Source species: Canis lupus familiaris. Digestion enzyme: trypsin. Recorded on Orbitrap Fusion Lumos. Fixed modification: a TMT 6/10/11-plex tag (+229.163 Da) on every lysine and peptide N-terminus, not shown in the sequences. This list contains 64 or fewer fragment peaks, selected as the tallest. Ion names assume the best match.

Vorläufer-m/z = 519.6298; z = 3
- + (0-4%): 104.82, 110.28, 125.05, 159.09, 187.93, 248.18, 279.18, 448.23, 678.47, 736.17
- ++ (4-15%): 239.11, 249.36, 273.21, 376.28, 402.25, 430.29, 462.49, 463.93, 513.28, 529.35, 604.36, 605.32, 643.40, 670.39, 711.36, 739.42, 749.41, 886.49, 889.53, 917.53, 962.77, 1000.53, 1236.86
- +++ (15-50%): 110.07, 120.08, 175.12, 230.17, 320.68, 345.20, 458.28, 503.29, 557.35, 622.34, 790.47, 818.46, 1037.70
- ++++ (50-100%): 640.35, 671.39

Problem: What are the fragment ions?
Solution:
175.12,y(1)+
402.25,y(3)+
503.29,y(4)+
640.35,y(5)+
320.68,y(5)++
739.42,y(6)+
886.49,y(7)+
1000.53,y(8)+
345.20,b(1)+
458.28,b(2)+
557.35,b(3)+
671.39,b(4)+
818.46,b(5)+
917.53,b(6)+
622.34,y(5)-H2O+
430.29,a(2)+
529.35,a(3)+
643.40,a(4)+
790.47,a(5)+
889.53,a(6)+
239.11,internal HT
110.07,imm H
120.08,imm F
230.17,cleaved tag

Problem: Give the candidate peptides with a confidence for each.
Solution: DIVNFVHTNLR
Match confidence: 99%